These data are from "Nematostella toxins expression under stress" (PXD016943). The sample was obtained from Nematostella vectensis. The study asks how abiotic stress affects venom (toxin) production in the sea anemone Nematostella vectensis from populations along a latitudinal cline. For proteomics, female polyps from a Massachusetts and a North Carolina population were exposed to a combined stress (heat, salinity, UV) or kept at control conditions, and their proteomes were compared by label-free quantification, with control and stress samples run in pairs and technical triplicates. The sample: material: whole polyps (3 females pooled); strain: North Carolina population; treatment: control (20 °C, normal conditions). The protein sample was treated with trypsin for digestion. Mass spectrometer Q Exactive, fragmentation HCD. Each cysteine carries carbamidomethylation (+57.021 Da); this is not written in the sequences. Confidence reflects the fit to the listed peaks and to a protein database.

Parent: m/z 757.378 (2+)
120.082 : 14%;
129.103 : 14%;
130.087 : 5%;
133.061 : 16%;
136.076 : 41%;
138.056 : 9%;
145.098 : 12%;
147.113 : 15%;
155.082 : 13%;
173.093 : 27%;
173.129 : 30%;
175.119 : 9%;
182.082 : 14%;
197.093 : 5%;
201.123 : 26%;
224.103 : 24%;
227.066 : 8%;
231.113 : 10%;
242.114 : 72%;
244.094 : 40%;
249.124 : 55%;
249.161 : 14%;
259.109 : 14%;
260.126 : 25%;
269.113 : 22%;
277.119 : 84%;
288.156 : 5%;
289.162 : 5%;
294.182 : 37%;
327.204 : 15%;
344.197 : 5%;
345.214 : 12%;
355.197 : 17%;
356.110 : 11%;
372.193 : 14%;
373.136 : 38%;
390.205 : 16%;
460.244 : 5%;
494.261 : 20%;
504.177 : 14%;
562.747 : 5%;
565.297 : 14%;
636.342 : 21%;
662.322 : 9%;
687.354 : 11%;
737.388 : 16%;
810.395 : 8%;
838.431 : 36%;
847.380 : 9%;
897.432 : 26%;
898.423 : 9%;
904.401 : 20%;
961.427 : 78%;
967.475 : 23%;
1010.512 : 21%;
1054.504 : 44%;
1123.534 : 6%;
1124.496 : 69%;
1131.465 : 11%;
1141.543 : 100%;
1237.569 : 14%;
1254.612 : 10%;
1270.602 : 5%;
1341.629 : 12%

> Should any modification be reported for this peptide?
Negative.

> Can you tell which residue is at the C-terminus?
Lysine, written K.

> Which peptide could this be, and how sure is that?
{"ATSLSSETTAAAEFK": "99%"}

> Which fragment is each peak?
{"immonium F": 120.082, "y(1)-H2O": 129.103, "y(1)-NH3": 130.087, "a(2)": 145.098, "y(1)": 147.113, "b(2)-H2O": 155.082, "b(2)": 173.093, "internal SL-CO": 173.129, "internal SL": 201.123, "b(3)-H2O": 242.114, "internal EF-CO": 249.124, "internal EF-H2O": 259.109, "b(3)": 260.126, "internal EF": 277.119, "internal SLS": 288.156, "y(2)": 294.182, "b(4)-H2O": 355.197, "b(5)": 460.244, "y(4)": 494.261, "y(5)": 565.297, "y(6)": 636.342, "y(13)-H2O^2": 662.322, "y(7)": 737.388, "y(8)": 838.431, "y(9)": 967.475, "y(10)": 1054.504, "y(11)-H2O": 1123.534, "y(11)-NH3": 1124.496, "y(11)": 1141.543, "y(12)": 1254.612}

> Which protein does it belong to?
phosphoenolpyruvate carboxykinase (GTP) (NEMVEDRAFT_v1g166171, A7S417), residues 457 to 471 (shared; other genes: 1).

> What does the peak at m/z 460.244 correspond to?
The ion observed at m/z 460.244 is b(5). It represents the first 5 residues (ATSLS), charge 1+.

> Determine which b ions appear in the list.
b2, b3 and b5.

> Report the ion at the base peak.
The ion y(11) gives the peak at m/z 1141.543; it corresponds to the last 11 residues (SSETTAAAEFK), charge 1+.